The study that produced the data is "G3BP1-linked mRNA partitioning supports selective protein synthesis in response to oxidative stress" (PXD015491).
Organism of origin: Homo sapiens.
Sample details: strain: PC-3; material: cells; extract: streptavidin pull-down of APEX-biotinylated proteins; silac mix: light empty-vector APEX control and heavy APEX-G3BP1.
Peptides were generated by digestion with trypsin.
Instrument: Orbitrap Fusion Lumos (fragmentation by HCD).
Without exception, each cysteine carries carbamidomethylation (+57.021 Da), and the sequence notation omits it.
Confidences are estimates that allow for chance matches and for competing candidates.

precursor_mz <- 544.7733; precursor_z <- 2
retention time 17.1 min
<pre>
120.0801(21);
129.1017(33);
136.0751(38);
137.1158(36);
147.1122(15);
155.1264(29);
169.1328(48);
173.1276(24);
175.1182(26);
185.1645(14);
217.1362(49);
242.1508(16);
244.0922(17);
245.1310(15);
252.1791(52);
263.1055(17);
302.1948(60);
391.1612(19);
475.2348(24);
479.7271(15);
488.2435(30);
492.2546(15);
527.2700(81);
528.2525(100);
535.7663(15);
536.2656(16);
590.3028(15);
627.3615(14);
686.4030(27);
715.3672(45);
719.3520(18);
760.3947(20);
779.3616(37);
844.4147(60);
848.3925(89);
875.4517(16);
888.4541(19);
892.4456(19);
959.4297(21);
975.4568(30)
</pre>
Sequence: IMESGSELSK(+8.01) (medium, 75%)
Peak identities:
137.1158	y1-18
155.1264	y1
217.1362	a2
245.1310	b2
535.7663	precursor-18^2+
536.2656	precursor-17^2+
715.3672	y7
844.4147	y8
975.4568	y9